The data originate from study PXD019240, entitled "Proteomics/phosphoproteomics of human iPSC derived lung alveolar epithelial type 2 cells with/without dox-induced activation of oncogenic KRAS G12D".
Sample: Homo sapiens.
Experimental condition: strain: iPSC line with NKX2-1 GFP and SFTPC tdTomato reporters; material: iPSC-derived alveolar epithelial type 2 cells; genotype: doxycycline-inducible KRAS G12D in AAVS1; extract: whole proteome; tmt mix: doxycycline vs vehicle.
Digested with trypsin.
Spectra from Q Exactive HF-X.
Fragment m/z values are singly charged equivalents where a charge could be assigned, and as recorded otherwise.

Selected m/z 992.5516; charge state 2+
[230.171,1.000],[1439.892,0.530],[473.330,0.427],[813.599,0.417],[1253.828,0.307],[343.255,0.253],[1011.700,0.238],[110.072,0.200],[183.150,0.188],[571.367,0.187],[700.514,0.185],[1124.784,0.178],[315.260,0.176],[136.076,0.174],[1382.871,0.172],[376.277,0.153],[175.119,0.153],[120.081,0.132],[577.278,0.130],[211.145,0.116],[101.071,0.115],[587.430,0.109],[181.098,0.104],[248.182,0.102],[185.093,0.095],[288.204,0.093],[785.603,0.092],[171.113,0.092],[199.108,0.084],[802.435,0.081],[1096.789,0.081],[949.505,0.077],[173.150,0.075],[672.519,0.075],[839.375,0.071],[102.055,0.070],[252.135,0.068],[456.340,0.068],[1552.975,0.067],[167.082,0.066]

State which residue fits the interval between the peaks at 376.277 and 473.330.
It works out to 97.053, which fits proline (P) (residue mass 97.053).

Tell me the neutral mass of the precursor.
The value is 1983.089 Da, the product of (m/z − 1.00728) and 2.

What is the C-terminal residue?
Lysine (K).

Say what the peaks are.
y1 +K(tmt) at 376.277, y2 +P at 473.330, b1 +(tmt)-I at 343.255, b2 +I at 456.340, b3 +D at 571.367, b5 +C(cam)A at 802.435, b6 +F at 949.505, a1 at 315.260, imm. F at 120.081, cleaved tag at 230.171

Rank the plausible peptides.
(tmt)-IIDC(cam)AFTVTFNPK(tmt)
Posterior probability: 99%
Could also be: none in contention

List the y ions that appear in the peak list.
y1 and y2.